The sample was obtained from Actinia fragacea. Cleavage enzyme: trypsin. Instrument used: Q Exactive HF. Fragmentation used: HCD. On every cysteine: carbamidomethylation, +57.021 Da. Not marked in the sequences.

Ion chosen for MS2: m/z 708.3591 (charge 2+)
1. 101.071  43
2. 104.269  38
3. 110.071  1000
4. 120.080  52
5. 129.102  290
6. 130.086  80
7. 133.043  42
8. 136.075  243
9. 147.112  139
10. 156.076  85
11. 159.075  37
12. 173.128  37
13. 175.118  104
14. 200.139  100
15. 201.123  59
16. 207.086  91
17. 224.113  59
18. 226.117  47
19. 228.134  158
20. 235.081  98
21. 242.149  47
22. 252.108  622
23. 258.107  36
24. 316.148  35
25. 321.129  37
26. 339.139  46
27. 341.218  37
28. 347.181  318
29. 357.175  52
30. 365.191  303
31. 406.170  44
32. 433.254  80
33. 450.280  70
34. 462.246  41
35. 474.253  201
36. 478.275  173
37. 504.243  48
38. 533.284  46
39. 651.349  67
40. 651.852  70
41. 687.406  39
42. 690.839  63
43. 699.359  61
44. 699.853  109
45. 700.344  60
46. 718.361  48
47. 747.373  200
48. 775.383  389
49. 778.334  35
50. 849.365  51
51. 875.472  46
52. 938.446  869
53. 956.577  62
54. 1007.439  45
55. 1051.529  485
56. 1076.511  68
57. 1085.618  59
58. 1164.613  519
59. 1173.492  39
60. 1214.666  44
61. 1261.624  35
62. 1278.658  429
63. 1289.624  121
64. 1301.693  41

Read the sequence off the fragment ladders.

From precursor m/z 708.3591 and charge 2+, the neutral mass comes to 1414.704 Da.

y series read C-terminus first; origin at water plus a proton (19.018):
y1 175.118: +156.100 = R
y(n) 462.246: +287.128 = a gap consistent with M + R, or T + W
y(n) 533.284: +71.038 = A
y(n) 718.361: +185.077 = a gap consistent with A + N, or G + Q
y(n) 775.383: +57.022 = G
y(n) 938.446: +163.063 = Y
y(n) 1051.529: +113.083 = L/I
y(n) 1164.613: +113.084 = L/I
y(n) 1278.658: +114.045 = N
Last y ion to whole peptide (MH+): 137.05 = H

b series read N-terminus first; origin at a proton (1.007):
b2 252.108: +251.101 = a gap consistent with H + N
b3 365.191: +113.083 = L/I
b4 478.275: +113.084 = L/I

What the steps support is HNLLYG[gap 185.077]A[gap 287.128]R; they leave the rest open. L stands for leucine or isoleucine, which have the same mass.

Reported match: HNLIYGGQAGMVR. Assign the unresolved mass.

185.077 Da is GQ, whose residues add up to 185.080.
287.128 Da is GMV, whose residues add up to 287.130.
Peptide mass: 1414.714 Da (calculated).

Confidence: firm, 99%
Peak assignments: 175.118 -> y1 +R; 462.246 -> y4 +GMV; 533.284 -> y5 +A; 718.361 -> y7 +GQ; 775.383 -> y8 +G; 938.446 -> y9 +Y; 1051.529 -> y10 +I; 1164.613 -> y11 +L; 1278.658 -> y12 +N; 252.108 -> b2 +HN; 365.191 -> b3 +L; 478.275 -> b4 +I; 1261.624 -> y12-NH3; 235.081 -> b2-NH3; 347.181 -> b3-H2O; 224.113 -> a2; 450.280 -> a4; 699.359 -> precursor-H2O++; 699.853 -> precursor-NH3++; 200.139 -> int NL-CO; 228.134 -> int NL; 341.218 -> int NLI; 406.170 -> int YGGQ; 101.071 -> immonium Q; 110.071 -> immonium H; 136.075 -> immonium Y